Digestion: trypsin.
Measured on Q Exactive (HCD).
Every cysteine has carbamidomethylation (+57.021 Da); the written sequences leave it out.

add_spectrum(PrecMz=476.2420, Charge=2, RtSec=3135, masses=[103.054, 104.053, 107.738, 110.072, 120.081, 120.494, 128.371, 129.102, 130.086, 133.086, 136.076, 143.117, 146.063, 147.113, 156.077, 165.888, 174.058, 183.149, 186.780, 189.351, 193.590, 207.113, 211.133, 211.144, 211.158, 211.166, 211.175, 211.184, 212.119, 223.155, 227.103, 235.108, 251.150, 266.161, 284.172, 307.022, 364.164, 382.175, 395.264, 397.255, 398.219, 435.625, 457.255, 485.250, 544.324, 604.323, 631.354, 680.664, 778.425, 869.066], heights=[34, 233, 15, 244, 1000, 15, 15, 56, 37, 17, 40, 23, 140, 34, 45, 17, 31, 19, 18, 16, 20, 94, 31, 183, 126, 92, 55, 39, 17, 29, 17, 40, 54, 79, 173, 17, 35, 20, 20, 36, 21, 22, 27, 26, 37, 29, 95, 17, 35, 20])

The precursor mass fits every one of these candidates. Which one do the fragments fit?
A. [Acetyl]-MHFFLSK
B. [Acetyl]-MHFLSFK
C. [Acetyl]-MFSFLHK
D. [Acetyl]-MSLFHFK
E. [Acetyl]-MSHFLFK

Candidate C. Matching b and y ions: 3 for A, 3 for B, 7 for C, 3 for D and 3 for E.

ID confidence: near certain, 99%
Explained peaks:
104.053,imm. M
110.072,imm. H
120.081,imm. F
129.102,y1-H2O
130.086,y1-NH3
146.063,a1
147.113,y1
174.058,b1
207.113,int(FS-CO)
223.155,int(LH-CO)
235.108,int(FS)
251.150,int(LH)
266.161,y2-H2O
284.172,y2
364.164,int(FSF-H2O)
382.175,int(FSF)
397.255,y3
398.219,int(FLH)
485.250,int(SFLH)
544.324,y4
631.354,y5
778.425,y6